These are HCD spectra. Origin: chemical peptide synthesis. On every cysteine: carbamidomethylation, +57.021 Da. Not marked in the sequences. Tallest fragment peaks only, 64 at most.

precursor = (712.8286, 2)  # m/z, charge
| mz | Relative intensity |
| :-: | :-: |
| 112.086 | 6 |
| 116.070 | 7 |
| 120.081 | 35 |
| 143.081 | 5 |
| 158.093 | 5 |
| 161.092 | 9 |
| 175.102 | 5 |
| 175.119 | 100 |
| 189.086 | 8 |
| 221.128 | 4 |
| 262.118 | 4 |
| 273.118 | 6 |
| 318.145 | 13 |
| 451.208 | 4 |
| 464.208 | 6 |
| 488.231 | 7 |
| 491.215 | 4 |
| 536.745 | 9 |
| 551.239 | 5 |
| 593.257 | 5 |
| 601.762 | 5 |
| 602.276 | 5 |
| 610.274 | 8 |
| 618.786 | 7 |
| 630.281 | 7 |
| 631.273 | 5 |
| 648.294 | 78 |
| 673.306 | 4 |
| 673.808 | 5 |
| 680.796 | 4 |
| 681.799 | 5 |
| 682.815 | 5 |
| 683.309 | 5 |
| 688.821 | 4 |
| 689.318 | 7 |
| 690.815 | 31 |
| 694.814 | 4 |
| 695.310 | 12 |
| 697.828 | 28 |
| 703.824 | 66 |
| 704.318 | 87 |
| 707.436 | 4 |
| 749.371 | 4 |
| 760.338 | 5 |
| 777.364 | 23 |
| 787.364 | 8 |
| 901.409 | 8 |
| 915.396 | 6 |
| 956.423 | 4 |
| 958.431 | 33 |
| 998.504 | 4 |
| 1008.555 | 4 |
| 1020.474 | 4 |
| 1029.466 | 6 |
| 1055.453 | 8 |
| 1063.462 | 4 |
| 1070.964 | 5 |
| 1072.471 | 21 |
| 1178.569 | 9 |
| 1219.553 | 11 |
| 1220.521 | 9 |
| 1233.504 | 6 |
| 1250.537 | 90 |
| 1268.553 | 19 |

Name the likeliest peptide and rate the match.
1. STFNGNRPSSSDR, probability 99%

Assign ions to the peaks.
175.119 y1 | 464.208 y4 | 551.239 y5 | 648.294 y6 | 488.231 y9²⁺ | 618.786 y11²⁺ | 189.086 b2 | 777.364 b7 | 1250.537 b12 | 158.093 y1-NH3 | 273.118 y2-NH3 | 630.281 y6-H2O | 631.273 y6-NH3 | 787.364 y7-NH3 | 901.409 y8-NH3 | 451.208 y8-NH3²⁺ | 958.431 y9-NH3 | 1072.471 y10-NH3 | 536.745 y10-NH3²⁺ | 1219.553 y11-NH3 | 610.274 y11-NH3²⁺ | 318.145 b3-H2O | 760.338 b7-NH3 | 1233.504 b12-NH3 | 161.092 a2 | 749.371 a7 | 703.824 parent-H2O²⁺ | 704.318 parent-NH3²⁺ | 262.118 FN internal | 112.086 imm(R-NH3) | 120.081 imm(F)

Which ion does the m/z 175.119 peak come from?
You are looking at y1 at m/z 175.119, which corresponds to the last residue (R), charge 1+.

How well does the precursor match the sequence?
Theoretical m/z = 712.8293, thus error = -1.0 ppm.

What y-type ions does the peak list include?
y1, y4, y5, y6, y9 and y11.

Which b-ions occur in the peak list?
b2, b7 and b12.